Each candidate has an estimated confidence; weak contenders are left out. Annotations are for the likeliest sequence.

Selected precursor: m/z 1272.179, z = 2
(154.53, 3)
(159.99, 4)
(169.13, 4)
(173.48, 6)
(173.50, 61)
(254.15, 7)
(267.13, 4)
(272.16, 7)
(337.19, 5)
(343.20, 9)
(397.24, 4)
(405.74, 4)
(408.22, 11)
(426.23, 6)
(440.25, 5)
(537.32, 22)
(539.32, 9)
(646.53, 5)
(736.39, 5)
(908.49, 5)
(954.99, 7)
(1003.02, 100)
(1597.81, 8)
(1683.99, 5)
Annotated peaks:
- 537.32: y5
- 1597.81: y15
- 1003.02: y20^2
- 272.16: b3 +LSA
- 343.20: b4 +A
- 440.25: b5 +P
- 539.32: b6 +V
- 254.15: b3-H2O
- 337.19: internal-PPAA
- 408.22: internal-PPAAA
Peptide candidates:
- LSAAPVPPAAAPLLDFSSDSVPPAPR (confidence 0.60)
Observed mass: 2542.343 Da

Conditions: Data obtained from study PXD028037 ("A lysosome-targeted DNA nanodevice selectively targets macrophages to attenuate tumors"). Sample source (organism): Mus musculus. Proteins were proteolysed with trypsin. Fragmentation was carried out by HCD, with Orbitrap Fusion Lumos as the instrument.